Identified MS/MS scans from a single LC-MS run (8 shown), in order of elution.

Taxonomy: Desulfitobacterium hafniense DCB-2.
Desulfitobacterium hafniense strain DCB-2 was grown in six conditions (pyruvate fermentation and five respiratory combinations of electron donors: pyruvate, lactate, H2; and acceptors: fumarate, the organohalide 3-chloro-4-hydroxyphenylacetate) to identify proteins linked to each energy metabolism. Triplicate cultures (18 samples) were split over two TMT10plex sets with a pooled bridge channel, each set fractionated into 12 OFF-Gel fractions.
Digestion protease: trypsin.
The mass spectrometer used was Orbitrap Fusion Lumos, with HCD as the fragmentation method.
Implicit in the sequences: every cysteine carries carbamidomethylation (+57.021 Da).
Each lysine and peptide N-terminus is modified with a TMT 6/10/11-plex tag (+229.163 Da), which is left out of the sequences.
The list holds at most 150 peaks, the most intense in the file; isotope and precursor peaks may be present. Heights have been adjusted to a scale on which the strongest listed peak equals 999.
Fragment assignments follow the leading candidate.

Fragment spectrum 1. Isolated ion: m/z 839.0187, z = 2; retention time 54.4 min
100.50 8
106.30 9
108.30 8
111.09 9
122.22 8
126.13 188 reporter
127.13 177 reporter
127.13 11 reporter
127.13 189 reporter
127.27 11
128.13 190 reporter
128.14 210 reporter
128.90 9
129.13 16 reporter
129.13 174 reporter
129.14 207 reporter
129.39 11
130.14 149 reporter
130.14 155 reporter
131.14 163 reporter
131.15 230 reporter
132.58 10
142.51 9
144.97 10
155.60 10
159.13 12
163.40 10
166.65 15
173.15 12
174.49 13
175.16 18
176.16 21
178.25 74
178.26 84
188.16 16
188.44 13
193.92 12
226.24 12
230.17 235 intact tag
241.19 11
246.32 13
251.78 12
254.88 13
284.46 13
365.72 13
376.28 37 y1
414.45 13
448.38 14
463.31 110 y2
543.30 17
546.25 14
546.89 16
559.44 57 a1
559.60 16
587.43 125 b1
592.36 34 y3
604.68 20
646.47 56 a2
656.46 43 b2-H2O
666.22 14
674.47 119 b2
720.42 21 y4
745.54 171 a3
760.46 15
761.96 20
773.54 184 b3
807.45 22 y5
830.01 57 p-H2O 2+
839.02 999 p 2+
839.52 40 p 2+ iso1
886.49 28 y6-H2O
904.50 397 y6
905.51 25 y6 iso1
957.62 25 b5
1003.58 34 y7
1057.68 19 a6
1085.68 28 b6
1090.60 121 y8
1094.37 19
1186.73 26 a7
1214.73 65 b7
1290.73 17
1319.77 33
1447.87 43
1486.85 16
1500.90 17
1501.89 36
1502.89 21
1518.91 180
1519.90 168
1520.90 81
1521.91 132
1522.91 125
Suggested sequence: KSVPSQESK (99%)

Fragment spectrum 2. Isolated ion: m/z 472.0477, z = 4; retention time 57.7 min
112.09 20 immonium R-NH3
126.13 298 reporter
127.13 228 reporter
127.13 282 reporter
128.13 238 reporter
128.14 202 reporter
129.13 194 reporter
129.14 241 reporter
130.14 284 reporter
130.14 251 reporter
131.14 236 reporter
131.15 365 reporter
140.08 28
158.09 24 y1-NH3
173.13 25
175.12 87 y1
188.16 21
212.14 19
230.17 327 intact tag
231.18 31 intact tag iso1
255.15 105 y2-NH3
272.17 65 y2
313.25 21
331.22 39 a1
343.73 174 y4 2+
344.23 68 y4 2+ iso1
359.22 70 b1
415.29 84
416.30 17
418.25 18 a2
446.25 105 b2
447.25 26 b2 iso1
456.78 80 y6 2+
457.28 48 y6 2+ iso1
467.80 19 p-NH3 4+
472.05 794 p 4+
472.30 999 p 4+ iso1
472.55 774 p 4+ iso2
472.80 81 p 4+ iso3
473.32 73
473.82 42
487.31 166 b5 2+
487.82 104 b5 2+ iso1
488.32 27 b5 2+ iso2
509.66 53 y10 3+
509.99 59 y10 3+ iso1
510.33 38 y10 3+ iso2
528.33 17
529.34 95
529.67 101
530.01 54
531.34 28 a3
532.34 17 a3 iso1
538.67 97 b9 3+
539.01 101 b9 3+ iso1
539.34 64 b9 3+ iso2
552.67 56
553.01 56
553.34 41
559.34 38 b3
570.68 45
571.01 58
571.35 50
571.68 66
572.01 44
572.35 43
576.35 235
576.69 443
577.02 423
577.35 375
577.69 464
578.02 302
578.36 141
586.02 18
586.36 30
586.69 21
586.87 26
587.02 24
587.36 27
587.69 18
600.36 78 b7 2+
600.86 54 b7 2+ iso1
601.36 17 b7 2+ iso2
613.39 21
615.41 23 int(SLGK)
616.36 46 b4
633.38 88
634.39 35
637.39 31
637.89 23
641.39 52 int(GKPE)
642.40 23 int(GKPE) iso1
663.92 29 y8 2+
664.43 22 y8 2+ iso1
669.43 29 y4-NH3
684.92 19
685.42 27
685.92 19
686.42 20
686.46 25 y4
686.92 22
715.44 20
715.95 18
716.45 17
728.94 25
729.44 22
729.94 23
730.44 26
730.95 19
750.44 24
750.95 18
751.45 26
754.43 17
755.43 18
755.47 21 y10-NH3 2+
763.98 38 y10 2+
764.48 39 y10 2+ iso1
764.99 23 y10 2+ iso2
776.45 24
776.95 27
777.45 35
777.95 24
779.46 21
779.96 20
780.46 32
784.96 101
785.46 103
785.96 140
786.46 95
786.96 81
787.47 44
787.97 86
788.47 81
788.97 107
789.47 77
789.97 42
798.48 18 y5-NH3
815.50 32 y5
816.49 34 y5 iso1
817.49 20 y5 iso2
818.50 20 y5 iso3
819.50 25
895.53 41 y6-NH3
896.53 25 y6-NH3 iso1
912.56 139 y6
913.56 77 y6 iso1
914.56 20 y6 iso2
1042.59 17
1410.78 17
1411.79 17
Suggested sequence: ESLGKPEGKPR (99%)

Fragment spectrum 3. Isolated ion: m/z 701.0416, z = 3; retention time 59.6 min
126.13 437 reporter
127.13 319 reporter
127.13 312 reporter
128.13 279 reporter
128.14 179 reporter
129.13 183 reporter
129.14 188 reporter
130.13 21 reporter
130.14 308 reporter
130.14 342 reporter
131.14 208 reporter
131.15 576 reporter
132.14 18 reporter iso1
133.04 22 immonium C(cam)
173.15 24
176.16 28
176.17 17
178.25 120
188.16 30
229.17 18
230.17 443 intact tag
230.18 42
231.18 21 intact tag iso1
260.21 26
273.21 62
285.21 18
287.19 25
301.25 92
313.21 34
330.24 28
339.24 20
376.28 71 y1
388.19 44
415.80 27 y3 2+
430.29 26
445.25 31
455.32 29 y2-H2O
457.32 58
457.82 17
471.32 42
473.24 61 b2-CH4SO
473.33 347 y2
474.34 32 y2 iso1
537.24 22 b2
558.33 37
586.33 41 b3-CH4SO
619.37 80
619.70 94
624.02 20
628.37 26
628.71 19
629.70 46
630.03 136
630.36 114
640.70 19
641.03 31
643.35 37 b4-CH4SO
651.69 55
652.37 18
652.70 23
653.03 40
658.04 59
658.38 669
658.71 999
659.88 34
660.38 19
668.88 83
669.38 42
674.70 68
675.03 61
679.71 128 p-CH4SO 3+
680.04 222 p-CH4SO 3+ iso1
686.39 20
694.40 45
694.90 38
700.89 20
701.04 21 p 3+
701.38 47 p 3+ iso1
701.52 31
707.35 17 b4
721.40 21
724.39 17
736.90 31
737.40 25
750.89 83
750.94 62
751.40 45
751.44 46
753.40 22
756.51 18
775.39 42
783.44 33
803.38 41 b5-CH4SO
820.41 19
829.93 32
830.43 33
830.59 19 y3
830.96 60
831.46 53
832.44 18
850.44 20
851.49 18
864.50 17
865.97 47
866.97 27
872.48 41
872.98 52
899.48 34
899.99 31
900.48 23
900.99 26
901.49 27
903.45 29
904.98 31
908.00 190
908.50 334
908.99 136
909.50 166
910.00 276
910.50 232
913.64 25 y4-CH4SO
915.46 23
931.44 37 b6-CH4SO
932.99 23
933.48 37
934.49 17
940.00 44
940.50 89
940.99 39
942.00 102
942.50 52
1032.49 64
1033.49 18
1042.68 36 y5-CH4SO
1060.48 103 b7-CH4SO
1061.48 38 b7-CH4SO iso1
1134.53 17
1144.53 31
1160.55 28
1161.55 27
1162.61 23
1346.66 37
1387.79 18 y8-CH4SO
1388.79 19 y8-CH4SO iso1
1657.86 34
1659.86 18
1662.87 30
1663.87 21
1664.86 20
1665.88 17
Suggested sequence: M[Oxidation]CLGCQEM[Oxidation]KPK (90%)

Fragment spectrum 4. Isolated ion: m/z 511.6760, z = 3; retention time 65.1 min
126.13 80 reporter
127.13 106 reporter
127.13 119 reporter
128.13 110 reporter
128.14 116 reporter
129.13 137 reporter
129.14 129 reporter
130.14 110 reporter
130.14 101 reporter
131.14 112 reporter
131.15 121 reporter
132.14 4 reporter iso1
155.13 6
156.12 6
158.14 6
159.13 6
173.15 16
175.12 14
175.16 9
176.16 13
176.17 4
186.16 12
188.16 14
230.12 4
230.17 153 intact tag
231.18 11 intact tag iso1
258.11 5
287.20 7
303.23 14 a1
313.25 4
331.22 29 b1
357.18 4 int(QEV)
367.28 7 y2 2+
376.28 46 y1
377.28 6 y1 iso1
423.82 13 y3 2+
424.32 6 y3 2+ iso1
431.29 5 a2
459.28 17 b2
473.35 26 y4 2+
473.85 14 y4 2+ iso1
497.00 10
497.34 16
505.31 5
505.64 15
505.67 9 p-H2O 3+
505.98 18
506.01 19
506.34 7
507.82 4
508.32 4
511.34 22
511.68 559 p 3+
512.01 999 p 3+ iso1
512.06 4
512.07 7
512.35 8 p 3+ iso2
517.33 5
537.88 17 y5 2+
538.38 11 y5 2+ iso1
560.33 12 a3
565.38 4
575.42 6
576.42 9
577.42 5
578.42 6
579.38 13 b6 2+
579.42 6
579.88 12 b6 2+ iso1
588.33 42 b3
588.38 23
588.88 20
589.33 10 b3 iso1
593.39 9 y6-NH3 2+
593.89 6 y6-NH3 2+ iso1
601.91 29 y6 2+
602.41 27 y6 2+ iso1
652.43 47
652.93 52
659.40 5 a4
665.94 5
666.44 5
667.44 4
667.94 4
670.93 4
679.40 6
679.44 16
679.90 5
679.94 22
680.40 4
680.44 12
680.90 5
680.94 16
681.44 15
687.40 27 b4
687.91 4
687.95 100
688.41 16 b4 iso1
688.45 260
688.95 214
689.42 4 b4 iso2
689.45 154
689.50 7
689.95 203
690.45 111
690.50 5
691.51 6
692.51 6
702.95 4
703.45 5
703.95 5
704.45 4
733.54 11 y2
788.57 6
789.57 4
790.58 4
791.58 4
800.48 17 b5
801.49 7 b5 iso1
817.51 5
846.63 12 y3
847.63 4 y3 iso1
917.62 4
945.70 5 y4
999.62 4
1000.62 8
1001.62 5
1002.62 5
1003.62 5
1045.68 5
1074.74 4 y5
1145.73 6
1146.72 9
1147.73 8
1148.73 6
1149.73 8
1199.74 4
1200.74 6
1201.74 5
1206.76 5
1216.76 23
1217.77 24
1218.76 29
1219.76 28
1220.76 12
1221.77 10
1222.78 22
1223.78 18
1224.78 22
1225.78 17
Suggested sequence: TQEVLKK (98%)

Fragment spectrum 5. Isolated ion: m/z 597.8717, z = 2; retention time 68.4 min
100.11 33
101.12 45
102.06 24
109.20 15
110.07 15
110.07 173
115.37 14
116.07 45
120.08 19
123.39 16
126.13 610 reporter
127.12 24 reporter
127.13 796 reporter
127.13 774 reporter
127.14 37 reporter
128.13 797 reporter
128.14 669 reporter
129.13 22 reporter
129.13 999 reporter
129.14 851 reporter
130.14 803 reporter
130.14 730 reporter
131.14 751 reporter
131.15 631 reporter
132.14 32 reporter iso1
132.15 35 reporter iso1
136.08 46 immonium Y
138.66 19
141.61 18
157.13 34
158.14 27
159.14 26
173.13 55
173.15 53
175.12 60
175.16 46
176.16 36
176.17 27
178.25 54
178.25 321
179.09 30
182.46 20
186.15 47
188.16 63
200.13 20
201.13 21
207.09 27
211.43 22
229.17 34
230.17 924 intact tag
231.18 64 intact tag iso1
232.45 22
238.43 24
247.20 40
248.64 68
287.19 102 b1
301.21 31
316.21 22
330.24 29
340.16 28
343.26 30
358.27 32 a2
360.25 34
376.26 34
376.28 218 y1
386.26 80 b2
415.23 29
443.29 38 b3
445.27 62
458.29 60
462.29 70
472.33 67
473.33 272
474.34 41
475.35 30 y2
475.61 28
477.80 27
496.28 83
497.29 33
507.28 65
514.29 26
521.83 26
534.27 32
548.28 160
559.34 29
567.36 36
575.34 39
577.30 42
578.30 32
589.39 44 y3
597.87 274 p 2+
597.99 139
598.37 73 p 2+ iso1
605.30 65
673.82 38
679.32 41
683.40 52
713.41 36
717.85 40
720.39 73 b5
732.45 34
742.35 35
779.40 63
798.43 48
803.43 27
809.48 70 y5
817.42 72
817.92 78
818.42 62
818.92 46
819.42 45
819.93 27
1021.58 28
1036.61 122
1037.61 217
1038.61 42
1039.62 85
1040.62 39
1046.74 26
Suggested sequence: GVGYNVK (90%)

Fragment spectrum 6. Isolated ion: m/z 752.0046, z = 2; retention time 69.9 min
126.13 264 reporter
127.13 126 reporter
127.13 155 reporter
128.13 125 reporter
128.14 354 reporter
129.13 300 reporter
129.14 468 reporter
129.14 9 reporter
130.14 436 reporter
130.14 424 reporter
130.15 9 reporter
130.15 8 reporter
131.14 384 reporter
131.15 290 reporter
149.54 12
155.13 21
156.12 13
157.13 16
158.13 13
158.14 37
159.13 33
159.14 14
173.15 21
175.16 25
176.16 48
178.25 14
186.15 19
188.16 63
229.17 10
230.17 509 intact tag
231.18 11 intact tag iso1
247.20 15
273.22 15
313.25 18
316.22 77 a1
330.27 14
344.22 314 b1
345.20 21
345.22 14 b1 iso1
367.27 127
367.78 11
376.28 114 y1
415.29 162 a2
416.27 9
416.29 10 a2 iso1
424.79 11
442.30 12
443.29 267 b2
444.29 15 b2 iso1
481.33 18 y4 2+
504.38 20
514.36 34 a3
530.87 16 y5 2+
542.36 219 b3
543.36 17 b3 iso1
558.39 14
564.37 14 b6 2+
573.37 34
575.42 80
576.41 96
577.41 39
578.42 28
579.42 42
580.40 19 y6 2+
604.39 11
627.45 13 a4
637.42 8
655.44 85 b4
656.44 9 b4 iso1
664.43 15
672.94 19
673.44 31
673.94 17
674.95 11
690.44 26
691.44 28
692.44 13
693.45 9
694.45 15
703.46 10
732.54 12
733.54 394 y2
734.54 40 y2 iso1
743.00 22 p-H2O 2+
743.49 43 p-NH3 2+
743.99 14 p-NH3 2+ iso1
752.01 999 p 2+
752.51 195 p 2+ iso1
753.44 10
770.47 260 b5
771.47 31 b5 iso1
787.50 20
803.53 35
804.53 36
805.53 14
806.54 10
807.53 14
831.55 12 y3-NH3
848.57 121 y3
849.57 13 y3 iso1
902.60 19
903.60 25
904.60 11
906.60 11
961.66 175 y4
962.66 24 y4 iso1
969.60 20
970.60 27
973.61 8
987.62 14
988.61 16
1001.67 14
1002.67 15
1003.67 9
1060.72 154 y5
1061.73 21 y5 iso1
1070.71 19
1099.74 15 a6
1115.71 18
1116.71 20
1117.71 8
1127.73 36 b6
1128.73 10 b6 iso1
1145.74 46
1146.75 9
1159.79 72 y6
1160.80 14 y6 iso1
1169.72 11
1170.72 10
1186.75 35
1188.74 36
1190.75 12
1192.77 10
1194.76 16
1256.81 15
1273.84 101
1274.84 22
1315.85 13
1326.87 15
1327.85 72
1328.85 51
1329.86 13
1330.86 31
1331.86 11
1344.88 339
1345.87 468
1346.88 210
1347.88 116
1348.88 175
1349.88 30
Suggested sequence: NVVLDKK (95%)

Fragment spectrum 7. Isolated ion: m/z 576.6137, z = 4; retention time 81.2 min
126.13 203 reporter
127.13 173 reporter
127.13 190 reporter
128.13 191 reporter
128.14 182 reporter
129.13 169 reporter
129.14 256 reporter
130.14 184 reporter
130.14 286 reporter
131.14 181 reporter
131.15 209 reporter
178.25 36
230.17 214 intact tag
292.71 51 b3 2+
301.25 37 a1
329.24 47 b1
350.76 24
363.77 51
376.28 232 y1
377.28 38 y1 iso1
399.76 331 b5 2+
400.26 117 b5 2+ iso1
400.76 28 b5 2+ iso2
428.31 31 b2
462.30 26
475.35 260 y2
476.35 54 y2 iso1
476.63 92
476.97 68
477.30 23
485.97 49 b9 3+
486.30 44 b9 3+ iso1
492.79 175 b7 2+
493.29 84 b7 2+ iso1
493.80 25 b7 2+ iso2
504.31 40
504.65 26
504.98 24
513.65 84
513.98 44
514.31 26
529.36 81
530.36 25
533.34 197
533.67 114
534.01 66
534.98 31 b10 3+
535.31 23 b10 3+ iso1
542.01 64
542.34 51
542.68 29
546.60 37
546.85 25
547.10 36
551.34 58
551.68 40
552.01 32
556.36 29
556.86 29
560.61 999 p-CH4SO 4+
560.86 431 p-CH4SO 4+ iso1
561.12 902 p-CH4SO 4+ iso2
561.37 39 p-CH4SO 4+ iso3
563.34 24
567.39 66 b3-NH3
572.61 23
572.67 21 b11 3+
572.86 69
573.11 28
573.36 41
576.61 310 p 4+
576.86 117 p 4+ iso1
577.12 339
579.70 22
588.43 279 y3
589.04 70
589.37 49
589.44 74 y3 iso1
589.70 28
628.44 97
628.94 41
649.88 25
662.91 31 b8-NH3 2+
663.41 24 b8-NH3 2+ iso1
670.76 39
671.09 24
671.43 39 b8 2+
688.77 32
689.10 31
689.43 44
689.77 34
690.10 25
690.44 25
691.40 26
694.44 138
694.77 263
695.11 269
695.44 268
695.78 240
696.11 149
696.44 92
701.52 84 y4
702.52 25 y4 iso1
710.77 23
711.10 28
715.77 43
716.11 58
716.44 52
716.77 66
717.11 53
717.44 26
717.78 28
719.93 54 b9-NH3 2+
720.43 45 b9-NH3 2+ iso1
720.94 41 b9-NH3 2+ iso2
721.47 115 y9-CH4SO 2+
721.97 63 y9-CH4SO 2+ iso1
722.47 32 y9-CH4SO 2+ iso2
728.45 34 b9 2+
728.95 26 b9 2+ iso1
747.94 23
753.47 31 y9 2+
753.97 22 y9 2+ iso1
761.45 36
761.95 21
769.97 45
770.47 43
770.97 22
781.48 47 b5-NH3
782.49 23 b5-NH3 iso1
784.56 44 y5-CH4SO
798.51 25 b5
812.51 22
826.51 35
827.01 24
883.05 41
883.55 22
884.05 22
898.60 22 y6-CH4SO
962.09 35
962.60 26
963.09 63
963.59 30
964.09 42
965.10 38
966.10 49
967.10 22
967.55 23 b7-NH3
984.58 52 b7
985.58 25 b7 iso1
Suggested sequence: VVRVDADKNM[Oxidation]ILVK (99%)

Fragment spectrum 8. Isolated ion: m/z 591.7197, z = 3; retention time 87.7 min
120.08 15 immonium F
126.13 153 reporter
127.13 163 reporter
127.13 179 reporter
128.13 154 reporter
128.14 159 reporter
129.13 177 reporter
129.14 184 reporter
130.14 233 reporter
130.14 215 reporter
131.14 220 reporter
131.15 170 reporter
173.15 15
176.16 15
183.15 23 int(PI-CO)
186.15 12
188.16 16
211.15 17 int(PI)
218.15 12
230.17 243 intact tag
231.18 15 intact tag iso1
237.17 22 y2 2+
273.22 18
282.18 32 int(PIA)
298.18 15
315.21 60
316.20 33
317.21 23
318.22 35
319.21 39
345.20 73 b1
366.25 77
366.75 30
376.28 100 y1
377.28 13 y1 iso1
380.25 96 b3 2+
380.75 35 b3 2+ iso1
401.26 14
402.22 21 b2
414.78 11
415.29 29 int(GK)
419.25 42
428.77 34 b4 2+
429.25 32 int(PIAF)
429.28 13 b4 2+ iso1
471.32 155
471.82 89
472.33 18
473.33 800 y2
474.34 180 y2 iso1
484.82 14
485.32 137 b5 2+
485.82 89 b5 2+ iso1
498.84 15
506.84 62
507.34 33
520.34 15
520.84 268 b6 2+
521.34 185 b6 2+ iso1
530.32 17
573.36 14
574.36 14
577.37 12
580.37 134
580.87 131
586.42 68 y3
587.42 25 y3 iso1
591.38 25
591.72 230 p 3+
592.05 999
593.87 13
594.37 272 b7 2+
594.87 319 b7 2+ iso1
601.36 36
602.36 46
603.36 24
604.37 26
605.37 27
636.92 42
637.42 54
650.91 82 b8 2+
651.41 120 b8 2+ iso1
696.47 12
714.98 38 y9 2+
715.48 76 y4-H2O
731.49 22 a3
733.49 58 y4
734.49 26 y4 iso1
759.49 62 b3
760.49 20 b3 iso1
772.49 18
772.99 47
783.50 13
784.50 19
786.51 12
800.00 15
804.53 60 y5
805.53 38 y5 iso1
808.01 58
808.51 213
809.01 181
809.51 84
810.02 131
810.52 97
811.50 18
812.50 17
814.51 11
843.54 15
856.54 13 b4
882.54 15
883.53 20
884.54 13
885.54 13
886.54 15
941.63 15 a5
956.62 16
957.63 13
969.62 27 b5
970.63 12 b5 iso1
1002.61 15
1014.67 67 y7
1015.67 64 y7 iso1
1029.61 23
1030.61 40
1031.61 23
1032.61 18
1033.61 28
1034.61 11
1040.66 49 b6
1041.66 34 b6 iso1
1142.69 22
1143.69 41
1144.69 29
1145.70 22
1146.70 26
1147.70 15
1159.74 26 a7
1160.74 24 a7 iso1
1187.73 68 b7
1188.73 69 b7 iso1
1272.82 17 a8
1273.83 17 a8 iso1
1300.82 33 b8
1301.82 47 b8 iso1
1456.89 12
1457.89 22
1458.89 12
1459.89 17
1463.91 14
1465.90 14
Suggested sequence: DGKPIAFIPK (99%)